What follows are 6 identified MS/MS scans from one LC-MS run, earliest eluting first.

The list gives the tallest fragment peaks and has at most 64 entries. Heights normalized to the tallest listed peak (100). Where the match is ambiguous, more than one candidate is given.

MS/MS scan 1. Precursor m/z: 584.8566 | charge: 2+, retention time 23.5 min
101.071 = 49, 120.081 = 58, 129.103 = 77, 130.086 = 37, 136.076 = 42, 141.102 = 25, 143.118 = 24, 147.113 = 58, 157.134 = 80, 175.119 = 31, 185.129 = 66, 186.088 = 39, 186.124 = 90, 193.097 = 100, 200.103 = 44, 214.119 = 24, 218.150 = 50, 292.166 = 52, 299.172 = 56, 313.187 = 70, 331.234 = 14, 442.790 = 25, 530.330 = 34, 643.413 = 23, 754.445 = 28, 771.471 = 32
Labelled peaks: immonium Q at 101.071 | y1-H2O at 129.103 | y1-NH3 at 130.086 | y1 at 147.113 | a2 at 157.134 | b2 at 185.129 | y2 at 218.150 | b3 at 299.172 | int(QLA) at 313.187 | y3 at 331.234 | y5 at 530.330 | y6 at 643.413 | y7-NH3 at 754.445 | y7 at 771.471
Candidate: LANVQLAQLAK (99%)

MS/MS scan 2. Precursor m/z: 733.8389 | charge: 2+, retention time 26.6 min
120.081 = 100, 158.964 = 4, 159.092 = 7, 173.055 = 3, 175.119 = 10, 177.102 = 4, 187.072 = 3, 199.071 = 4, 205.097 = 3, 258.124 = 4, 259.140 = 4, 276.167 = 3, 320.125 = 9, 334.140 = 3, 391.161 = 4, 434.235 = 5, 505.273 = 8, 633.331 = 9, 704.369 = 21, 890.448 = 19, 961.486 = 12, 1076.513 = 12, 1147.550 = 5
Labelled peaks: immonium F at 120.081 | immonium W at 159.092 | b2 at 173.055 | y1 at 175.119 | int(GF-CO) at 177.102 | int(AD) at 187.072 | int(GF) at 205.097 | int(AW) at 258.124 | y2-NH3 at 259.140 | y2 at 276.167 | b3 at 320.125 | int(FAD) at 334.140 | b4 at 391.161 | y4 at 434.235 | y5 at 505.273 | y6 at 633.331 | y7 at 704.369 | y8 at 890.448 | y9 at 961.486 | y10 at 1076.513 | y11 at 1147.550
Candidate: DGFADAWAQAGTTR (99%)

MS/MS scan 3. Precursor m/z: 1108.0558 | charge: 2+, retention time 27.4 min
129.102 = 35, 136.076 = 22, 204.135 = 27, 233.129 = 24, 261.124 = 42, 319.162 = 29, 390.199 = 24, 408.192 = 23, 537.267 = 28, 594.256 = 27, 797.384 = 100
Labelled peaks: y1-H2O at 129.102 | immonium Y at 136.076 | y2 at 204.135 | int(PY-CO) at 233.129 | int(PY) at 261.124 | y3 at 319.162 | y4 at 390.199 | int(PYF) at 408.192 | y5 at 537.267 | int(PYFAD) at 594.256 | y7 at 797.384
Candidate: KEGYDVILDANTVPYFADGK (90%)

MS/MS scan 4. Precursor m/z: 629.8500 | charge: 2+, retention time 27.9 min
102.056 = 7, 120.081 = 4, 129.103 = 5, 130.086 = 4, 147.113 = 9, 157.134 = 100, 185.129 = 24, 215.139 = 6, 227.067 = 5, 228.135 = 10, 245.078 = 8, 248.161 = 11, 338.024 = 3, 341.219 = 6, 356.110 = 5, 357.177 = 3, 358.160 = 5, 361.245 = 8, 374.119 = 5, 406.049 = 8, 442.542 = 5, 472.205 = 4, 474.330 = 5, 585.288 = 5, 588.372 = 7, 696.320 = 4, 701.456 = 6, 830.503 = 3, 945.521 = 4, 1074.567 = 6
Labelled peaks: immonium E at 102.056 | y1-H2O at 129.103 | y1-NH3 at 130.086 | y1 at 147.113 | a2 at 157.134 | b2 at 185.129 | int(LT) at 215.139 | int(ED-H2O) at 227.067 | int(LN) at 228.135 | int(ED) at 245.078 | y2 at 248.161 | int(LNL) at 341.219 | int(EDE-H2O) at 356.110 | int(ELN) at 357.177 | int(IED) at 358.160 | y3 at 361.245 | int(EDE) at 374.119 | int(DELN) at 472.205 | y4 at 474.330 | y5 at 588.372 | y6 at 701.456 | y7 at 830.503 | y8 at 945.521 | y9 at 1074.567
Candidate: AIEDELNLLTK (99%)

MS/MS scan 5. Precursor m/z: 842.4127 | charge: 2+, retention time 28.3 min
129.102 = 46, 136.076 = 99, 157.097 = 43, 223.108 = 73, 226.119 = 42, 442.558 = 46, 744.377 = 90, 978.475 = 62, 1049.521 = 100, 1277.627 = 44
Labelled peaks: a2 at 129.102 | immonium Y at 136.076 | b2 at 157.097 | b3-H2O at 226.119 | y7 at 744.377 | y9 at 978.475 | y10 at 1049.521 | y12 at 1277.627
Candidate: GVSYEVASFPWAASGR (90%)

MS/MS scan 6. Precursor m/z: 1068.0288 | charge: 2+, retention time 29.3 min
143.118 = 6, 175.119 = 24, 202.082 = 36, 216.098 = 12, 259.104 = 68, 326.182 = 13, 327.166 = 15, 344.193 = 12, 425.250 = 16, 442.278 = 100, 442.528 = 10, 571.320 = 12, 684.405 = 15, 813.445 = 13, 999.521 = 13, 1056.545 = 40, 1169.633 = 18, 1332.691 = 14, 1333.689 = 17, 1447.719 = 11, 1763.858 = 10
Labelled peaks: y1 at 175.119 | b2 at 202.082 | int(TN) at 216.098 | b3 at 259.104 | y4-NH3 at 425.250 | y4 at 442.278 | y5 at 571.320 | y6 at 684.405 | y7 at 813.445 | y8 at 999.521 | y9 at 1056.545 | y10 at 1169.633 | y11 at 1332.691 | y11 isotope at 1333.689 | y12 at 1447.719 | y15 at 1763.858
Candidate: SNGITNTDYLGWEIEPGIR (99%)

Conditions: The sample was digested using trypsin. Instrument | Q Exactive.